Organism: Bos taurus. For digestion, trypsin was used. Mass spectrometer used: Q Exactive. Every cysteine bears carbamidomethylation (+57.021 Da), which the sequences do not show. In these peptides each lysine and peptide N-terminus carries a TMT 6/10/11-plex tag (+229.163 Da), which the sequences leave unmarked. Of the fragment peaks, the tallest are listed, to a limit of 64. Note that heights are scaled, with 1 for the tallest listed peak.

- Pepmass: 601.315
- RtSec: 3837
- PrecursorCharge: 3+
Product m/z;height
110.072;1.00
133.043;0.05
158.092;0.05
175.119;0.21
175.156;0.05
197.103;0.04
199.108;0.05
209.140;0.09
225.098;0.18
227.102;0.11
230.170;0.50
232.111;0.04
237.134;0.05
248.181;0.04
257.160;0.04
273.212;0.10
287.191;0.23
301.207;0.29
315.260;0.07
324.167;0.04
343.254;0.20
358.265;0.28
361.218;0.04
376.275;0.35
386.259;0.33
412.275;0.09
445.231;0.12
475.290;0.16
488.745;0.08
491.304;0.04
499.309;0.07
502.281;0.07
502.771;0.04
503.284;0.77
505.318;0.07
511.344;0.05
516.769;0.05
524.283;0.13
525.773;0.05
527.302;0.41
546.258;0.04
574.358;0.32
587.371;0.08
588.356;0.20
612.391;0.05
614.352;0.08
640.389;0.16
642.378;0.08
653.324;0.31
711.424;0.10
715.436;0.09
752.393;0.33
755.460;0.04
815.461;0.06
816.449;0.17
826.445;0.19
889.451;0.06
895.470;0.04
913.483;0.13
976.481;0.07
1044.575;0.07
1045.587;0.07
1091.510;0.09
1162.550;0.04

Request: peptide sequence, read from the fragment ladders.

The neutral mass is 1800.923 Da for the 3+ precursor at m/z 601.315.

y series, read from the C-terminus, starting from water plus a proton (19.018):
y1 175.119: +156.101 = R
y 361.218: +186.099 = tentatively W, or S + V, order unknown
y 524.283: +163.065 = Y
y 653.324: +129.041 = E
y 752.393: +99.069 = V
y 889.451: +137.058 = H
y 976.481: +87.030 = S
y 1091.510: +115.029 = possibly D
y 1162.550: +71.040 = A
Step from the last y ion to MH+: 639.38 = residues not identified by this step

b fragments, read from the N-terminus, starting with one proton (1.007):
b1 301.207: +300.200 = A with the terminal +229.16
b3 527.302: +226.095 = tentatively E + P, order unknown
b4 640.389: +113.087 = L/I
b5 711.424: +71.035 = A
b6 826.445: +115.021 = possibly D
b7 913.483: +87.038 = S

Together the steps give A{226.095}LA{115.021}SHVEY{186.099}R, with each open stretch written as its mass. Each L may be isoleucine.

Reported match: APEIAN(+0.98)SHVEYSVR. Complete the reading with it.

- PE: calculated 226.095, observed 226.095
- N(+0.98): calculated 115.027, observed 115.021
- SV: calculated 186.100, observed 186.099
Calculated mass 1800.921 Da; observed 1800.923 Da.

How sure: confident, 99%
Fragment ions: y1 175.119; y3 361.218; y4 524.283; y5 653.324; y6 752.393; y7 889.451; y7(2+) 445.231; y8 976.481; y8(2+) 488.745; y9 1091.510; y9(2+) 546.258; y10 1162.550; b1 301.207; b3 527.302; b4 640.389; b5 711.424; b6 826.445; b7 913.483; b8(2+) 525.773; y1-NH3 158.092; y2-NH3 257.160; b7-H2O 895.470; b8-H2O(2+) 516.769; a1 273.212; a3 499.309; a4 612.391; internal SH-CO 197.103; internal PE-CO 199.108; internal HV-CO 209.140; internal SH 225.098; internal PE 227.102; internal HV 237.134; internal SHV 324.167; imm H 110.072; whole tag 230.170